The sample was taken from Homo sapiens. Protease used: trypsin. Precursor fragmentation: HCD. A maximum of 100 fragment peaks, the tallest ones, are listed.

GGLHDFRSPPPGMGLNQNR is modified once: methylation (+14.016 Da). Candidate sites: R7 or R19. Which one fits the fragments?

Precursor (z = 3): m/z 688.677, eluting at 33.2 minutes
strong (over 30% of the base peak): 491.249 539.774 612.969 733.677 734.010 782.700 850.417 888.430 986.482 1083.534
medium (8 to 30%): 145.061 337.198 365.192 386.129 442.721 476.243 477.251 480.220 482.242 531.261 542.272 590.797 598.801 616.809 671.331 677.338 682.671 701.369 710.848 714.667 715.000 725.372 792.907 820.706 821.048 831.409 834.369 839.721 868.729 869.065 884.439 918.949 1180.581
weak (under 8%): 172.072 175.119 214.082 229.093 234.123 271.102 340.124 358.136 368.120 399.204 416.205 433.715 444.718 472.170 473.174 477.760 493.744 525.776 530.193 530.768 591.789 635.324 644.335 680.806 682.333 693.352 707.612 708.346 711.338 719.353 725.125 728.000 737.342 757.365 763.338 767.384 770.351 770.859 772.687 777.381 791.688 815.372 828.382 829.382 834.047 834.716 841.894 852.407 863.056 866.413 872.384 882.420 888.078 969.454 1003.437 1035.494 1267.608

The site turns out to be R7: GGLHDFR(+14.02)SPPPGMGLNQNR. R7 accounts for b10 2+ at 539.774, b17 2+ at 888.430 and y9 at 986.482, which R19 cannot do.

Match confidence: firm, 99%
Ions assigned:
m/z 175.119: y1
m/z 337.198: a4
m/z 365.192: b4
m/z 399.204: b7 2+
m/z 433.715: b8-H2O 2+
m/z 442.721: b8 2+
m/z 480.220: b5
m/z 482.242: b9-H2O 2+
m/z 491.249: b9 2+
m/z 493.744: y9 2+
m/z 530.768: b10-H2O 2+
m/z 531.261: y4
m/z 539.774: b10 2+
m/z 542.272: y10 2+
m/z 590.797: y11 2+
m/z 612.969: y16 3+
m/z 616.809: b12 2+
m/z 682.333: b13 2+
m/z 682.671: parent-H2O 3+
m/z 701.369: y6
m/z 710.848: b14 2+
m/z 767.384: b15 2+
m/z 792.907: y14 2+
m/z 815.372: y7-NH3
m/z 841.894: y15-NH3 2+
m/z 850.417: y15 2+
m/z 866.413: b8-H2O
m/z 884.439: b8
m/z 888.430: b17 2+
m/z 918.949: y16 2+
m/z 969.454: y9-NH3
m/z 986.482: y9
m/z 1083.534: y10
m/z 1180.581: y11
m/z 1267.608: y12